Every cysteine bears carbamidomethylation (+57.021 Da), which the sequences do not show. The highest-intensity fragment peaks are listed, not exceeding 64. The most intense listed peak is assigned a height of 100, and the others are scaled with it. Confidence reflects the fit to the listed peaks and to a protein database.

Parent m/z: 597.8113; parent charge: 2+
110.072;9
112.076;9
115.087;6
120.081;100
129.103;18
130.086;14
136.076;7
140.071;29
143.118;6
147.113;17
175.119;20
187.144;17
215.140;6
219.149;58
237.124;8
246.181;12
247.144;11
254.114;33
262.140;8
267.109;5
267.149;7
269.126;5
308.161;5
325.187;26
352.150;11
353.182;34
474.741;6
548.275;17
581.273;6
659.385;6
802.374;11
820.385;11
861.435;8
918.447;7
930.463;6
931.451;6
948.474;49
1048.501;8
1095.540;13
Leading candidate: VFSSDRLQDK (99%)
Modified residues: none
Chemical formula: C51H83N15O18
Calculated monoisotopic mass: 1193.6041 Da
Explained intensity: 54%
Backbone bonds with an ion: 6 of 9
Observed mass: 1193.608 Da
Peak identities: 120.081 = imm F; 129.103 = y1-18; 130.086 = y1-17; 147.113 = y1; 219.149 = a2; 247.144 = b2; 262.140 = y2; 474.741 = y8^2+; 548.275 = y9^2+; 659.385 = y5; 861.435 = y7; 930.463 = y8-18; 931.451 = y8-17; 948.474 = y8; 1048.501 = b9; 1095.540 = y9

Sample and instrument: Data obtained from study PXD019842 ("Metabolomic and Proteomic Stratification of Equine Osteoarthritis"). Organism(s): Equus caballus. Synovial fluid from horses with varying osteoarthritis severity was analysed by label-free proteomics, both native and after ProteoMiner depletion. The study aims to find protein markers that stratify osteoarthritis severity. Experimental condition: material: synovial fluid; extract: ProteoMiner depleted. Protein digestion was performed with trypsin. The data come from Q Exactive.